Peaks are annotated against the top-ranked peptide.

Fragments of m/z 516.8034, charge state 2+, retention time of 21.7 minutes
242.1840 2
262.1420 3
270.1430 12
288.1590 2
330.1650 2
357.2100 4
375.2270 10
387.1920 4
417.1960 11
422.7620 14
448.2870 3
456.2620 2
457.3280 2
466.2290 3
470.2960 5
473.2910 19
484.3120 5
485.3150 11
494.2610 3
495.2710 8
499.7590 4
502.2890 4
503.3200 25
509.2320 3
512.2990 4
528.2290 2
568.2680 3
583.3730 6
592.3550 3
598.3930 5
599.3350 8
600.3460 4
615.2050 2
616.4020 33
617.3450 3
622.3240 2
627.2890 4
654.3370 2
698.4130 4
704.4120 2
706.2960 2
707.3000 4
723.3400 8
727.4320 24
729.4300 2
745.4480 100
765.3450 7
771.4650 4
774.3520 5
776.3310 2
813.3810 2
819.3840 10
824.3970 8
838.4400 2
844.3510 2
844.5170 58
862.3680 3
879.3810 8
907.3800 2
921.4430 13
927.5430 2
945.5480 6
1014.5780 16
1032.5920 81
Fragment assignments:
262.1420 → y2
375.2270 → y3
503.3200 → y4
616.4020 → y5
745.4480 → y6
844.5170 → y7
422.7620 → y7^2
945.5480 → y8
473.2910 → y8^2
288.1590 → b3
417.1960 → b4
771.4650 → b7
357.2100 → y3-H2O
485.3150 → y4-H2O
598.3930 → y5-H2O
727.4320 → y6-H2O
927.5430 → y8-H2O
270.1430 → b3-H2O
1032.5920 → p
330.1650 → int(TVE)
470.2960 → int(VEIK)
484.3120 → int(EIKL)
Best hit: STVEIKLDK
Confidence in the match: 99%
Modified residues: none | Molecular formula: C45H81N11O16 | Share of listed intensity explained: 70% | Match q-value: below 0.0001 | Protein: Outer membrane receptor for ferrienterochelin and colicins (SAMN05444388_102341, A0A1M5J1B1) | Residues: 129-137 | Order not shown by the fragments: D8-K9

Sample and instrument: The sample derives from Flavobacterium johnsoniae. Enzyme used for proteolysis: trypsin. These spectra were measured on timsTOF Pro.